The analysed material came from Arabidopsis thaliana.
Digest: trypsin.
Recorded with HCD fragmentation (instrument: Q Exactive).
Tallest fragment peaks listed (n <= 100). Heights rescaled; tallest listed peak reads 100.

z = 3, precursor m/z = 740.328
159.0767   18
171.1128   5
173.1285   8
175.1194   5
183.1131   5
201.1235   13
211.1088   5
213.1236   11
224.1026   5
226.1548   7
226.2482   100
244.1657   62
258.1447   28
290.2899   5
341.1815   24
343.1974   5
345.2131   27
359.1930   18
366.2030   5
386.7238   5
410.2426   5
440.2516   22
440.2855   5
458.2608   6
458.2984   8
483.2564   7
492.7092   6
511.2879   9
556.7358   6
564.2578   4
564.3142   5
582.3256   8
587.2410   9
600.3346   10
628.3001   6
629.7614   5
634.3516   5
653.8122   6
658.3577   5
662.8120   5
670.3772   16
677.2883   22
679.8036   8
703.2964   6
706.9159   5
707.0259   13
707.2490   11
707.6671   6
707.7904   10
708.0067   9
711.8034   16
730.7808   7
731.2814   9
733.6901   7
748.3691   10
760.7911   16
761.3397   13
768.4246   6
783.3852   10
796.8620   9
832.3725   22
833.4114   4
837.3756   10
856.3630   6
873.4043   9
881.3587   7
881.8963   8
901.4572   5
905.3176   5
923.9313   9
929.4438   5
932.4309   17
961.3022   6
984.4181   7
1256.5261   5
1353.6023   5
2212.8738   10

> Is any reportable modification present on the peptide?
Yes. Present: phosphorylation on S9, oxidation on M14 and phosphorylation on S15.

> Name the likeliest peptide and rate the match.
TGVTVAAVS[+79.9663]PGSQM[+15.9949]S[+79.9663]PDLTPK
Estimated probability: 99%
Close rivals: n/a

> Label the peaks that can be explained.
244.1657: y2+; 258.1447: b3+; 345.2131: y3+; 341.1815: b4-H2O+; 440.2516: b5-H2O+; 677.2883: y12++; 832.3725: y16-H3PO4++; 159.0767: b2+; 359.1930: b4+; 932.4309: y18-H3PO4++; 670.3772: y6+; 711.8034: y13-H3PO4++; 760.7911: y13++; 201.1235: int(VT); 761.3397: y14-H3PO4++; 837.3756: y7+; 600.3346: b7+; 511.2879: b6-H2O+; 708.0067: prec-H3PO4+++ M+1; 796.8620: y15-H3PO4++; 173.1285: int(VT-CO); 582.3256: b7-H2O+; 458.2984: y4+; 881.3587: y16++; 226.1548: y2-H2O+; 984.4181: y8+; 458.2608: b5+; 492.7092: y8++; 628.3001: y12-H3PO4++; 768.4246: b9-H3PO4+; 707.6671: prec-H3PO4+++; 556.7358: y9++; 183.1131: int(VT-H2O); 343.1974: int(TVAA); 1256.5261: y11+; 440.2855: y4-H2O+; 171.1128: int(VA)

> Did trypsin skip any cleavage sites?
Missed sites: 0.

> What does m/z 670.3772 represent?
The annotation at m/z 670.3772 is y6+, which stands for the last 6 residues (PDLTPK), charge 1+.